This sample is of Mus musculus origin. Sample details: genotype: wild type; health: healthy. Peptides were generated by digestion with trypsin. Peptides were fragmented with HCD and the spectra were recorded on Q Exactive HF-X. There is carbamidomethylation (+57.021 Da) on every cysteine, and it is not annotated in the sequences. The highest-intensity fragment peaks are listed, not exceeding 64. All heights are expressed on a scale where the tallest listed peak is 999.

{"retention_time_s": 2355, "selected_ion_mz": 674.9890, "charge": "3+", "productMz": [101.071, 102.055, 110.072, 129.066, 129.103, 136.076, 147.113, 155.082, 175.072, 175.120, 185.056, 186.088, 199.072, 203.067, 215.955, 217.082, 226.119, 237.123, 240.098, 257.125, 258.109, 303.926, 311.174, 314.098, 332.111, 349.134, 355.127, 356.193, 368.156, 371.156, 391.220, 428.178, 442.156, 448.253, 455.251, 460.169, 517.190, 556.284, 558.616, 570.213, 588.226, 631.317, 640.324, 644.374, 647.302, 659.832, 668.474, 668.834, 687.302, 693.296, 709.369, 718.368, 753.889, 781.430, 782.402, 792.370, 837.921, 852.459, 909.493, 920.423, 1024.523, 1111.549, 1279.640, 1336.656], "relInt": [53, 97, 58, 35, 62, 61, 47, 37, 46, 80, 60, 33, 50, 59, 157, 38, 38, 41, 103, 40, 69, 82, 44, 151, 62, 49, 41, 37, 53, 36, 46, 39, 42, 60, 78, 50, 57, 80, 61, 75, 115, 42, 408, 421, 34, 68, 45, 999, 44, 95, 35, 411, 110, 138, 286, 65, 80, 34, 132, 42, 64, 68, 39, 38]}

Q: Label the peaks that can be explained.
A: 175.120 (y(1)+) | 448.253 (y(4)+) | 644.374 (y(6)+) | 781.430 (y(7)+) | 391.220 (y(7)++) | 909.493 (y(9)+) | 455.251 (y(9)++) | 1024.523 (y(10)+) | 1111.549 (y(11)+) | 556.284 (y(11)++) | 1279.640 (y(13)+) | 640.324 (y(13)++) | 1336.656 (y(14)+) | 668.834 (y(14)++) | 718.368 (y(15)++) | 753.889 (y(16)++) | 782.402 (y(17)++) | 203.067 (b(2)+) | 332.111 (b(3)+) | 460.169 (b(4)+) | 517.190 (b(5)+) | 588.226 (b(6)+) | 687.302 (b(7)+) | 631.317 (y(13)-H2O++) | 659.832 (y(14)-H2O++) | 709.369 (y(15)-H2O++) | 837.921 (y(18)-NH3++) | 185.056 (b(2)-H2O+) | 314.098 (b(3)-H2O+) | 442.156 (b(4)-H2O+) | 570.213 (b(6)-H2O+) | 175.072 (a(2)+) | 129.066 (int(GA)) | 155.082 (int(GP)) | 186.088 (int(QG)) | 199.072 (int(SE-H2O)) | 217.082 (int(SE)) | 226.119 (int(GPA)) | 240.098 (int(EQ-H2O)) | 257.125 (int(QGA)) | 258.109 (int(EQ)) | 356.193 (int(QGAV)) | 371.156 (int(PASD)) | 428.178 (int(PASDG)) | 101.071 (imm. Q) | 102.055 (imm. E) | 110.072 (imm. H)

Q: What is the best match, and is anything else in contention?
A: DSEQGAVGPASDGAHPVTTAR
Chance of being right: 0.99
Competing matches: n/a

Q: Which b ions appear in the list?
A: b2, b3, b4, b5, b6 and b7.